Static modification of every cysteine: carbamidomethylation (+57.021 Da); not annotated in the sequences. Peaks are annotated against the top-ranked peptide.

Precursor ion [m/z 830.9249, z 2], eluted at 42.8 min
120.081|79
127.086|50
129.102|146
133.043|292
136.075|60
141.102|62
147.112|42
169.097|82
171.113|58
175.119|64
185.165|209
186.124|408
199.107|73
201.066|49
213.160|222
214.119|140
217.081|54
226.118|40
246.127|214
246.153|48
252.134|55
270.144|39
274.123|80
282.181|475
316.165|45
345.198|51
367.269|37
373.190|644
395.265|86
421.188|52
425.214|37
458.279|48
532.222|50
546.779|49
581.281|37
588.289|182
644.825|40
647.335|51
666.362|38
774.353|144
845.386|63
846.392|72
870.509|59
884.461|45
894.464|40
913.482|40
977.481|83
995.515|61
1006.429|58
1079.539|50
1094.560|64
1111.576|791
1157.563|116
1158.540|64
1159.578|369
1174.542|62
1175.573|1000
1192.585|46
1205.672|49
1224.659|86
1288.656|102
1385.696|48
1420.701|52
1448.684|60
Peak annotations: [(175.119, "y1+"), (246.153, "y2+"), (977.481, "y8+"), (1175.573, "y10+"), (588.289, "y10++"), (1288.656, "y11+"), (644.825, "y11++"), (1448.684, "y12+"), (213.160, "b2+"), (373.190, "b3+"), (1111.576, "y10-CH4SO+"), (1157.563, "y10-H2O+"), (1158.540, "y10-NH3+"), (1224.659, "y11-CH4SO+"), (666.362, "b6-H2O+"), (185.165, "a2+"), (345.198, "a3+"), (133.043, "imm C(cam)")]
Likeliest peptide: VLCIPTNEEVM[+15.9949]IAR (0.90)
Mods: oxidation on M11 | Share of listed intensity explained: 50% | Taxon: Anaerostipes caccae | Neutral mass: 1659.835 Da

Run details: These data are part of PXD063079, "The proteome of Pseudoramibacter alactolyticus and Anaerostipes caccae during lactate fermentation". Species listed for the study: Anaerostipes caccae and Pseudoramibacter alactolyticus. The sample: material: cells; time: mid-exponential phase. The peptides result from digestion with trypsin. Instrument: Q Exactive, HCD.